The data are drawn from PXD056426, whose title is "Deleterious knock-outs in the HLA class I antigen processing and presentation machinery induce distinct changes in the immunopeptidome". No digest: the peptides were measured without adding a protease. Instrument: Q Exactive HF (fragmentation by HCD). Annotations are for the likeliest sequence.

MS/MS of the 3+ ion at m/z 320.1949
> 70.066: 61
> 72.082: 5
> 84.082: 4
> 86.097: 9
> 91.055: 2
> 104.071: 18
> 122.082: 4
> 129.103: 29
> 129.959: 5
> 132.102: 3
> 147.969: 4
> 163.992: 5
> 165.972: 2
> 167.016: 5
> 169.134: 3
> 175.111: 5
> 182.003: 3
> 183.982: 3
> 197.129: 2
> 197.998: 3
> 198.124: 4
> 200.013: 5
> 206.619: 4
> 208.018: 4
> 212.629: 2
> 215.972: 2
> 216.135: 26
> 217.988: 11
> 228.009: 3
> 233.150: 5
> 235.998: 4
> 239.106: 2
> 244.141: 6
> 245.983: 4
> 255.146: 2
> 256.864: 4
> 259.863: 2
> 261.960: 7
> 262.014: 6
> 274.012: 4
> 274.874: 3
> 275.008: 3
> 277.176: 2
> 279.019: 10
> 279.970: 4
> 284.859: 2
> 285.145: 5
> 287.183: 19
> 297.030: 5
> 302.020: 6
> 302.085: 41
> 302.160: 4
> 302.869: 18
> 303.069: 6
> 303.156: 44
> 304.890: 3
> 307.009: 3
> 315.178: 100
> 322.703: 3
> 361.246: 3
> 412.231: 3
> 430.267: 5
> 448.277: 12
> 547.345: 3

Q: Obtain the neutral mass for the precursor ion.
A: The expression (m/z − 1.00728) × 3 evaluates to 957.563 Da.

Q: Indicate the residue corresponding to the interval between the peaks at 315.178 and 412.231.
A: Between the peaks lies a gap of 97.053, matching proline (P), for which the residue mass is 97.053.

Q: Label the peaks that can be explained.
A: [(132.102, "y1 +L"), (233.150, "y2 +T"), (361.246, "y3 +K"), (448.277, "y4 +S"), (547.345, "y5 +V"), (322.703, "y6²⁺ +P"), (244.141, "b2 +RS"), (315.178, "b3 +A"), (412.231, "b4 +P"), (206.619, "b4²⁺"), (430.267, "y4-H2O"), (287.183, "a3"), (169.134, "PV-CO internal"), (197.129, "PV internal"), (198.124, "SK-H2O internal"), (216.135, "SK internal"), (70.066, "imm(P)"), (72.082, "imm(V)"), (84.082, "imm(K-NH3)"), (86.097, "imm(L/I)")]

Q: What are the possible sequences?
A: RSAPVSKTL
Match probability: 0.99

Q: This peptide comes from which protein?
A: C2 domain-containing protein 2 (C2CD2, Q9Y426), residues 464 to 472.

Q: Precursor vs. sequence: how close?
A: Computed m/z 320.1942, giving +2.2 ppm error.

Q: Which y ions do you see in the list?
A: y1, y2, y3, y4, y5 and y6.